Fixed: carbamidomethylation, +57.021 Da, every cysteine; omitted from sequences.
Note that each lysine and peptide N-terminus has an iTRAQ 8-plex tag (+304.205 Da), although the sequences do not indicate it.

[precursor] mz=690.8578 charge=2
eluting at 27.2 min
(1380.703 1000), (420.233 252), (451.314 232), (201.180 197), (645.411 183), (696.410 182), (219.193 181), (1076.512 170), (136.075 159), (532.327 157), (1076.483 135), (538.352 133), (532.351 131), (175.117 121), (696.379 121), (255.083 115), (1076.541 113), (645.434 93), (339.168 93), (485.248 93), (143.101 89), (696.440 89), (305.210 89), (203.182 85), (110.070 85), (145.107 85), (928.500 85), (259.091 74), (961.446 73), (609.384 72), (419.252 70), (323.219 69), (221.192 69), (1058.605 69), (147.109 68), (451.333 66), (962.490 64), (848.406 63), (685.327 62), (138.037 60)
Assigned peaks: 136.075 is immonium Y | 175.117 is y1 | 305.210 is tag ion | 420.233 is b1 | 485.248 is y3 | 685.327 is y5 | 696.379 is b3 | 1380.703 is prec
Likeliest peptide: DLYAEFYR - almost certain, 99%
Modified residues: only the fixed ones
Elemental formula: C58[13C]7H93N14[15N]O18
Calculated monoisotopic mass: 1379.7028 Da
Error: -1.3 ppm
Matched intensity: 35%
Backbone bonds with an ion: 4 of 7
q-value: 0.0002
Precursor neutral mass: 1379.701 Da
Order not fixed by the main ion series: L2-Y3, A4-E5, F6-Y7

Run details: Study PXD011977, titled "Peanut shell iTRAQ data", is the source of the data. Organism: Arachis hypogaea. Proteomic identification and quantitation of peanut shells under different treatment conditions. Samples were iTRAQ-labelled, pooled into two multiplexed sets, and each set was separated into high-pH reversed-phase fractions analysed by LC-MS/MS. The sample: run type: fraction series; material: shell; extract: high-pH reversed-phase peptide fraction; itraq channels: mixed treatment conditions. Protease for the digest: trypsin. Spectrometer: TripleTOF 5600.